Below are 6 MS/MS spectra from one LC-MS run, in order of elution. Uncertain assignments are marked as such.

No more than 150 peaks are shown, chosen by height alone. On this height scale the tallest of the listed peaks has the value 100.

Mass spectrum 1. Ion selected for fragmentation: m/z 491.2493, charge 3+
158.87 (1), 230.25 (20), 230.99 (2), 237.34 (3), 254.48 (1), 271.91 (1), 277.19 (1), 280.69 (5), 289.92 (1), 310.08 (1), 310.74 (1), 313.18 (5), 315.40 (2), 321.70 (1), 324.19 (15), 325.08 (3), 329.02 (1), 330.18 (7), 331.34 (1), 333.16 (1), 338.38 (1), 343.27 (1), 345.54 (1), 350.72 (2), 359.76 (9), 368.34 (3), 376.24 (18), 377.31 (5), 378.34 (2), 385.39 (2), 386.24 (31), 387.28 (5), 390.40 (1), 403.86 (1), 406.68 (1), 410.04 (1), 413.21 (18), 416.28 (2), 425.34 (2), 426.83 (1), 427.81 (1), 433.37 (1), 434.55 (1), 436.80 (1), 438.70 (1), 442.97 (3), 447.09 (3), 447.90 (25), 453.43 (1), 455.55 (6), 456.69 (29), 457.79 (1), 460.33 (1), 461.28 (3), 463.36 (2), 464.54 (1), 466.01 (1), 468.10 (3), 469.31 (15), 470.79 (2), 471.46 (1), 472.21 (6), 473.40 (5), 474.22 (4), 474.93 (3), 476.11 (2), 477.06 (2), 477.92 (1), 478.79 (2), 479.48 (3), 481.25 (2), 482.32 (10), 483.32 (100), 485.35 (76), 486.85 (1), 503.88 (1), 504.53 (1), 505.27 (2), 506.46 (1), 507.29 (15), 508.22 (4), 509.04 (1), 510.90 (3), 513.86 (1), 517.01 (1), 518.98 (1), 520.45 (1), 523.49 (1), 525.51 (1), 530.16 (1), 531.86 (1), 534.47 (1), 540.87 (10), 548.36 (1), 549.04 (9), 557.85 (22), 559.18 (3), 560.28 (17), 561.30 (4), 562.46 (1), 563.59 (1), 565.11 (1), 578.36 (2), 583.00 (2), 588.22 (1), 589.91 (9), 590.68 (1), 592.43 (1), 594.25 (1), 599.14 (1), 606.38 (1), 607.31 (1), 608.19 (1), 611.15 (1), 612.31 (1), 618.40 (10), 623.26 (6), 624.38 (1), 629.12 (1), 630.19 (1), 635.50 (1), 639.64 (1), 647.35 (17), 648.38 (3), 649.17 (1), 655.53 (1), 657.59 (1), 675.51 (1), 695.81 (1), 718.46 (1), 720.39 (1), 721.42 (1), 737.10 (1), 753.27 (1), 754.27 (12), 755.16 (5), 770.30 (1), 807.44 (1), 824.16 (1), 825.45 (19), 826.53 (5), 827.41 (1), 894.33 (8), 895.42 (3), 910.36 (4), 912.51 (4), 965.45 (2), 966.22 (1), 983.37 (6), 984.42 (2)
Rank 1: [+229.1629]-YDDMAS[-18.0106]AMK[+229.1629] (moderate, 65%)
Peak annotations: 376.24 is y1; 507.29 is y2; 647.35 is y4; 324.19 is y4(2+); 359.76 is y5(2+); 623.26 is b3; 754.27 is b4; 825.45 is b5; 413.21 is b5(2+); 894.33 is b6; 447.90 is b6(2+); 483.32 is b7(2+); 549.04 is b8(2+); 560.28 is y3-18; 485.35 is precursor-18(3+); 377.31 is y1 13C; 624.38 is b3 13C; 648.38 is y4 13C; 755.16 is b4 13C; 826.53 is b5 13C; 895.42 is b6 13C

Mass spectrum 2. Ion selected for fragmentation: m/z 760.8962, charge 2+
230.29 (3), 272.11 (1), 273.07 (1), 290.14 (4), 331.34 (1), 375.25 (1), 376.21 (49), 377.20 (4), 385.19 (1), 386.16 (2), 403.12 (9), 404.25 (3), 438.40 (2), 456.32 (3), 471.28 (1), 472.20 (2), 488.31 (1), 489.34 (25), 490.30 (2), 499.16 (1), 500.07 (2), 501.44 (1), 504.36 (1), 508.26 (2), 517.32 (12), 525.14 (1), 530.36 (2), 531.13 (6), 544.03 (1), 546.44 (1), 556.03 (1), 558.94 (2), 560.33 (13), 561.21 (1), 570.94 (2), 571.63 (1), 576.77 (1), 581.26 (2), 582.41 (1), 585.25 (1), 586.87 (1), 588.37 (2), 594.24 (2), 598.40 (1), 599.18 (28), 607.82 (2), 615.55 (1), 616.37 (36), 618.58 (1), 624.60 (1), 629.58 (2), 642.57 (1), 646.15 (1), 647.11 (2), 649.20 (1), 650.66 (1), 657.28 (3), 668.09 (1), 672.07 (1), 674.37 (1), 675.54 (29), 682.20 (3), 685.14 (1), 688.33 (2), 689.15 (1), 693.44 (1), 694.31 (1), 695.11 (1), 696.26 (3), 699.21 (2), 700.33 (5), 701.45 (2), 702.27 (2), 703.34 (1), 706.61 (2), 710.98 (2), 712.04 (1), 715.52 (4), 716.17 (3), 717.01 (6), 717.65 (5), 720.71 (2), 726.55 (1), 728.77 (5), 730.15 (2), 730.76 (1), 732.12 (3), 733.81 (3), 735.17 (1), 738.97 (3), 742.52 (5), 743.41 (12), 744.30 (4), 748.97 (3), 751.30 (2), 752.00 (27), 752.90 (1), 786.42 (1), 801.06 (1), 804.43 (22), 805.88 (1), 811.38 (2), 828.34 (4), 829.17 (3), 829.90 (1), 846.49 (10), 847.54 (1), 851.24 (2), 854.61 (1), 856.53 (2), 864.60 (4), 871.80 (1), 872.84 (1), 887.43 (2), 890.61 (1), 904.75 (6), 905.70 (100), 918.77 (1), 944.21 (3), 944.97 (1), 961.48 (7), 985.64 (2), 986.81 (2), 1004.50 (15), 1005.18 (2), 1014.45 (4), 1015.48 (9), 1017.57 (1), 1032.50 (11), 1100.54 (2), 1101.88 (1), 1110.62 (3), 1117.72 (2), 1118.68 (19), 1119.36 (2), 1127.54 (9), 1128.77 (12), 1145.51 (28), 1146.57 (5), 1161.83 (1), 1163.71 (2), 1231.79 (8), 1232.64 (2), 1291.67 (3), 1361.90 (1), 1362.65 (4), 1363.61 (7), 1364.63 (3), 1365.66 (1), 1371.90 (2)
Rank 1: C[+57.0215]ELNVTEDALK[+229.1629] (very strong, 99%)
Calculated mass: 1519.7755 Da
Peak annotations: 376.21 is y1; 489.34 is y2; 560.33 is y3; 675.54 is y4; 804.43 is y5; 905.70 is y6; 1004.50 is y7; 1118.68 is y8; 1231.79 is y9; 290.14 is b2; 403.12 is b3; 517.32 is b4; 616.37 is b5; 846.49 is b7; 961.48 is b8; 1032.50 is b9; 1145.51 is b10; 599.18 is b5-17; 700.33 is b6-17; 828.34 is b7-18; 1014.45 is b9-18; 1015.48 is b9-17; 1127.54 is b10-18; 588.37 is a5; 752.00 is precursor-18(2+); 377.20 is y1 13C; 404.25 is b3 13C; 490.30 is y2 13C; 561.21 is y3 13C; 701.45 is b6-17 13C; 829.17 is b7-18 13C; 847.54 is b7 13C; 1146.57 is b10 13C; 1232.64 is y9 13C

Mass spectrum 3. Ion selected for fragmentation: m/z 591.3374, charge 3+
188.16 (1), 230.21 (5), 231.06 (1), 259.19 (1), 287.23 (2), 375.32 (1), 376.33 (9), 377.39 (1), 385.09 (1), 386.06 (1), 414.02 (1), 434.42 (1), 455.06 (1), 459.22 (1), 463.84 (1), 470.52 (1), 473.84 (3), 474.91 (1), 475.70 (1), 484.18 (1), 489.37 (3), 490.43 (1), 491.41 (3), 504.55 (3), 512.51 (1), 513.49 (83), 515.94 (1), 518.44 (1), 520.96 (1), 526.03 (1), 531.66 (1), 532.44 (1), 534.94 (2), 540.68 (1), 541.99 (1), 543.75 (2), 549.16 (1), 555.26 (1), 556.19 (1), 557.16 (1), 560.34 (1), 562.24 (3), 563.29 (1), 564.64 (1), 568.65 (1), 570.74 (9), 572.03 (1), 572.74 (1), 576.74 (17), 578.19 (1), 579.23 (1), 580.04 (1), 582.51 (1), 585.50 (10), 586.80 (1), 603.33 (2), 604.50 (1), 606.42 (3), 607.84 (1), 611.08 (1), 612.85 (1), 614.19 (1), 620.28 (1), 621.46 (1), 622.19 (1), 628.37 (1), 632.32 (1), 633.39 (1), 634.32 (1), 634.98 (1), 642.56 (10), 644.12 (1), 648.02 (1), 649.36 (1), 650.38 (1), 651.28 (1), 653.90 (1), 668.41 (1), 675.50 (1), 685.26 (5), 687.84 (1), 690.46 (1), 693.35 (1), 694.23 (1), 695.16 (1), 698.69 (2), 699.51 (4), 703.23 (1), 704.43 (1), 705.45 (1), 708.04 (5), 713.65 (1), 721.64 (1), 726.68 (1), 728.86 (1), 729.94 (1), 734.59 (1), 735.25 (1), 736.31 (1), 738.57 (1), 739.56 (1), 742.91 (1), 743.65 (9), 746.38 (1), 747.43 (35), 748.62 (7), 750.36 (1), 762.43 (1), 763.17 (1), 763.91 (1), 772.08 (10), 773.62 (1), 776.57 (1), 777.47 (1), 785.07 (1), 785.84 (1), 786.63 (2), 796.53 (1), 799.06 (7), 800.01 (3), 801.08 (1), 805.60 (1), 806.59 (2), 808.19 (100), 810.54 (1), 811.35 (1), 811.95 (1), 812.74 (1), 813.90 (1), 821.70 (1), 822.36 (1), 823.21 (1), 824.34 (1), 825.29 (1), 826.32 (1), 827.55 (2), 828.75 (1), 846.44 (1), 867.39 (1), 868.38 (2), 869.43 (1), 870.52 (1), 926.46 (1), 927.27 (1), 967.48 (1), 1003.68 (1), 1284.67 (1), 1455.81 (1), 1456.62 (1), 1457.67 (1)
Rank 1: unassigned

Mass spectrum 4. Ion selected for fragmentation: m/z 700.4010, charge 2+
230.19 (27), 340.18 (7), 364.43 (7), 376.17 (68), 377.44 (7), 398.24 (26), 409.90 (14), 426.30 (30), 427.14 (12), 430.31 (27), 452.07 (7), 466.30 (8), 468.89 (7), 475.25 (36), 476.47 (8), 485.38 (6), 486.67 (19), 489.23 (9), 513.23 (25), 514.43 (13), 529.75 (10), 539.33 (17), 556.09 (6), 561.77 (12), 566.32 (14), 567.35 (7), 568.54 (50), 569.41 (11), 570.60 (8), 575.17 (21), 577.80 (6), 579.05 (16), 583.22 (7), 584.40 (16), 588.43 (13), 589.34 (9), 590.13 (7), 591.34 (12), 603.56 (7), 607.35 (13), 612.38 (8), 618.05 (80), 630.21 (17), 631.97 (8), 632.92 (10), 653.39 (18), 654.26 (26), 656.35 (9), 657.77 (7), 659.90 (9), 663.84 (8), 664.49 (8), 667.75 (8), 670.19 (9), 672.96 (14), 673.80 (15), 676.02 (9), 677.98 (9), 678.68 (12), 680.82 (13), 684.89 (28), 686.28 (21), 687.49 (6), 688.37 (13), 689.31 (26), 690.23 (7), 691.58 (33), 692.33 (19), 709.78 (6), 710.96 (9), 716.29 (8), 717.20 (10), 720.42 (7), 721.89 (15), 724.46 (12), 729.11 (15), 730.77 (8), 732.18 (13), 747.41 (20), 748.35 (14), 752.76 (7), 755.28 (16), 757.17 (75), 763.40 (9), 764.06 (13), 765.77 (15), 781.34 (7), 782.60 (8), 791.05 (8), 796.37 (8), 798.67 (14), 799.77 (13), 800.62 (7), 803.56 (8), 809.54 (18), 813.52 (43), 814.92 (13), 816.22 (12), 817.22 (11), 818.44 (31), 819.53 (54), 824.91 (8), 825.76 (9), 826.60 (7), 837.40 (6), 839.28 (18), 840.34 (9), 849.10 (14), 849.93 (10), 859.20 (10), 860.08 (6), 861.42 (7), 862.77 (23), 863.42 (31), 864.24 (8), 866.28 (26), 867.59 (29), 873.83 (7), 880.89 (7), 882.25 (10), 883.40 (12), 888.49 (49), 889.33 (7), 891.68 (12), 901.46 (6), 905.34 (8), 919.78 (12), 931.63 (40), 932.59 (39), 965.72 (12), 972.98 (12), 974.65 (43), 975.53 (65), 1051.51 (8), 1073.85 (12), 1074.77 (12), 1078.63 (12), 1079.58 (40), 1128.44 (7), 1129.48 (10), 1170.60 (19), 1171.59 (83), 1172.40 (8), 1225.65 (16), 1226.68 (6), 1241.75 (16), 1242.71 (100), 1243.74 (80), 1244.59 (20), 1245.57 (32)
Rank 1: [+229.1629]-PVSAYALFFR (strong, 90%)
Calculated mass: 1398.7863 Da
Peak annotations: 653.39 is y5; 974.65 is y8; 426.30 is b2; 513.23 is b3; 584.40 is b4; 747.41 is b5; 818.44 is b6; 931.63 is b7; 1078.63 is b8; 1225.65 is b9; 566.32 is b4-18; 398.24 is a2; 485.38 is a3; 691.58 is precursor-18(2+); 427.14 is b2 13C; 1226.68 is b9 13C

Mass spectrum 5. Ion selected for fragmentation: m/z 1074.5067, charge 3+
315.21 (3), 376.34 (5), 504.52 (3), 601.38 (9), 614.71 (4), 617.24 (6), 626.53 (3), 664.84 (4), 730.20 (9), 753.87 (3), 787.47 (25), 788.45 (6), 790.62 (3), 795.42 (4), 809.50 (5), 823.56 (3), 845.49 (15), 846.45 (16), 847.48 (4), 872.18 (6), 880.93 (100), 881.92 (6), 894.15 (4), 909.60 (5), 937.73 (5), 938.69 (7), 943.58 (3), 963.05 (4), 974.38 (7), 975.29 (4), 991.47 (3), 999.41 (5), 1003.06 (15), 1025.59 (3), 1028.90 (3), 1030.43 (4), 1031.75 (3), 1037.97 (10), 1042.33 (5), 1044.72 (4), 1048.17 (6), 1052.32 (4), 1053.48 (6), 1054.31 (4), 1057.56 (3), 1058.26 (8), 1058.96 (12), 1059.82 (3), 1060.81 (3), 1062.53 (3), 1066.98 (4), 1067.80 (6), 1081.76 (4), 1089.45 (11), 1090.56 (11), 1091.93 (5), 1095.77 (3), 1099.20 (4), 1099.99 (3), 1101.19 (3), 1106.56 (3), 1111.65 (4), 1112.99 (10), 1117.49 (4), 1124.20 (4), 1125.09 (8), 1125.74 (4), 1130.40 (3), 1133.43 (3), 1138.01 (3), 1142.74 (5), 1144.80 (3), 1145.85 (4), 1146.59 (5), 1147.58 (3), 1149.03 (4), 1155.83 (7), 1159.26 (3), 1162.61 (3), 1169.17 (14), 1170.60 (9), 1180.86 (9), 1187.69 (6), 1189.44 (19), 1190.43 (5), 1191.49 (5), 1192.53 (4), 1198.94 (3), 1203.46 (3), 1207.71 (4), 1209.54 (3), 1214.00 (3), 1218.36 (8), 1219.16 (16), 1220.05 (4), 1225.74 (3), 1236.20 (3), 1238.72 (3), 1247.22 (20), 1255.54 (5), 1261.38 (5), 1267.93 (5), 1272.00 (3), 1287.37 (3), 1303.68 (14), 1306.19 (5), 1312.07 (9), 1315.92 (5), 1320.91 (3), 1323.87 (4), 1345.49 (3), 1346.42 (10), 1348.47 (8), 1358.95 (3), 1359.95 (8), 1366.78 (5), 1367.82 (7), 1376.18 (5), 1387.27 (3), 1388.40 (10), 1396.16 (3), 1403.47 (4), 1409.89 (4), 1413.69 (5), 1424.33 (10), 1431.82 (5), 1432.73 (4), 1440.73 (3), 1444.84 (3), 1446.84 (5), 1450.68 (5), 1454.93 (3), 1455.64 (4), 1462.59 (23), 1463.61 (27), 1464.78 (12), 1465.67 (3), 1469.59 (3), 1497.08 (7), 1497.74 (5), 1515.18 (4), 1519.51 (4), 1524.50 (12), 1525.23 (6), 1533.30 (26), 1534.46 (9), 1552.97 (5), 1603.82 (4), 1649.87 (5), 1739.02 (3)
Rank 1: [+229.1629]-LEEEDEDEEDGESGC[+57.0215]TFLVGLIQK[+229.1629] plus a sodium ion in place of a proton (+21.982 Da), site not determined (strong, 90%)
Peak annotations: 376.34 is y1; 787.47 is y5; 1464.78 is y11; 880.93 is y14(2+); 1066.98 is y17(2+); 1189.44 is y19(2+); 601.38 is b3; 845.49 is b5; 974.38 is b6; 1089.45 is b7; 1462.59 is b10; 1519.51 is b11; 1446.84 is y11-18; 315.21 is a1; 788.45 is y5 13C; 975.29 is b6 13C; 1465.67 is y11 13C

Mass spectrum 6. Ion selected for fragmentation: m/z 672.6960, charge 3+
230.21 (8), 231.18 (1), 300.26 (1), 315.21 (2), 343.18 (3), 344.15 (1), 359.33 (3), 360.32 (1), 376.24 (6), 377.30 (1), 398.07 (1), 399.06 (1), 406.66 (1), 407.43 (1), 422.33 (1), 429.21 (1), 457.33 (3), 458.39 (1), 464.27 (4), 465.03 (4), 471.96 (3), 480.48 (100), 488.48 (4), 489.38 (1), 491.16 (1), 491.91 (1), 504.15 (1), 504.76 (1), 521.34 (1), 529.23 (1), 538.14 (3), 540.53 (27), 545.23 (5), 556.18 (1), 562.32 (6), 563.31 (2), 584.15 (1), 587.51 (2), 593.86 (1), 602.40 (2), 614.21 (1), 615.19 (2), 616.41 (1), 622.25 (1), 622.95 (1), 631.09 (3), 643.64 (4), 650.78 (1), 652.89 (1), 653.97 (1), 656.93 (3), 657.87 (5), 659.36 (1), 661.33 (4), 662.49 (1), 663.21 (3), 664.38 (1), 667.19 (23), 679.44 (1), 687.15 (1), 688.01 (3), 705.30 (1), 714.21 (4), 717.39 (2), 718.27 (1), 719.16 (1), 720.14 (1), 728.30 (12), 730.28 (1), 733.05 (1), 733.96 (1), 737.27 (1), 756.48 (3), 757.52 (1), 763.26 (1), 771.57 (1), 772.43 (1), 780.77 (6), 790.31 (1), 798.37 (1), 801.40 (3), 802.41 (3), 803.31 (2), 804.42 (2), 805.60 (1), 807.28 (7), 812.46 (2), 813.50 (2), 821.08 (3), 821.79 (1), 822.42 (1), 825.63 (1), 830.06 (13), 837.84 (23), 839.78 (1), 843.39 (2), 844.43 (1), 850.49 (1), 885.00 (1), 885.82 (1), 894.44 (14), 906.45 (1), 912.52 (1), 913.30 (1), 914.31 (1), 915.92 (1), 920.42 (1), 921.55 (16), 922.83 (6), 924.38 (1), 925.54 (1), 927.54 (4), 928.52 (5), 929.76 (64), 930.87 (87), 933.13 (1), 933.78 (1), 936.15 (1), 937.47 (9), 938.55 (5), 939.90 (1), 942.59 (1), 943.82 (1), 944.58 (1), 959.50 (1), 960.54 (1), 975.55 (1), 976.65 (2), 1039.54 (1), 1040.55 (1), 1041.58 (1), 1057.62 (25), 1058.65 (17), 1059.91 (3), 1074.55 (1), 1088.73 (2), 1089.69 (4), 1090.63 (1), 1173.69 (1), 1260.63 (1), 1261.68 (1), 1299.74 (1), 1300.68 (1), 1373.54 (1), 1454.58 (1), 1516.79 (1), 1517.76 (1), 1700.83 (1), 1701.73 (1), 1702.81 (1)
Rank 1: unassigned

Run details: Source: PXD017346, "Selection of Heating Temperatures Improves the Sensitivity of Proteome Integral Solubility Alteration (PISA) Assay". organism=Homo sapiens. Sample details: material: cell line lysate. Protein cleavage by trypsin. Note that the data were acquired on Orbitrap Fusion with CID fragmentation. Expect fragment mass errors of up to 0.5 m/z.